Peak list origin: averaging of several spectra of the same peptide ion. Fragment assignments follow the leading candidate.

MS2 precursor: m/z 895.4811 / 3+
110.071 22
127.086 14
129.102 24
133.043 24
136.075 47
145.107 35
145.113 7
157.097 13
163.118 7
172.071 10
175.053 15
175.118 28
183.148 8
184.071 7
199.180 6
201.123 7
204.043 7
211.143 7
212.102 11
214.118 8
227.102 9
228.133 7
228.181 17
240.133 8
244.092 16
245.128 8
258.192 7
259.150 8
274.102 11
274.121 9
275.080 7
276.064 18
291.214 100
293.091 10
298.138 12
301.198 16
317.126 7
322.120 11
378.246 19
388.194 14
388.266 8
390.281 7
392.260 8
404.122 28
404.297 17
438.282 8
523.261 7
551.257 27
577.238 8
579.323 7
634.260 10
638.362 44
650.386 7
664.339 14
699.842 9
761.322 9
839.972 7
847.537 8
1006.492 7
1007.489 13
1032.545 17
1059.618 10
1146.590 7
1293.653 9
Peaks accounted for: 136.075 imm. Y; 145.107 intact tag; 175.118 y_1; 259.150 b_1; 388.194 b_2; 523.261 a_3; 551.257 b_3; 579.323 y_4; 664.339 b_4; 839.972 y_12^2; 1006.492 b_7; 1032.545 y_8; 1146.590 y_9; 1293.653 y_10
Peptide: (+144.10)-NEYILNDIK(+144.10)FNPNIEQYLR, high, 99%
Modifications: an iTRAQ 4-plex tag on the N-terminus and an iTRAQ 4-plex tag on K9
Intensity explained: 26%
Order taken from the database: L5-D7, I8-K9, P12-E15, Q16-L18

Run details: The sample was prepared from Plasmodium falciparum. Fragmented using HCD.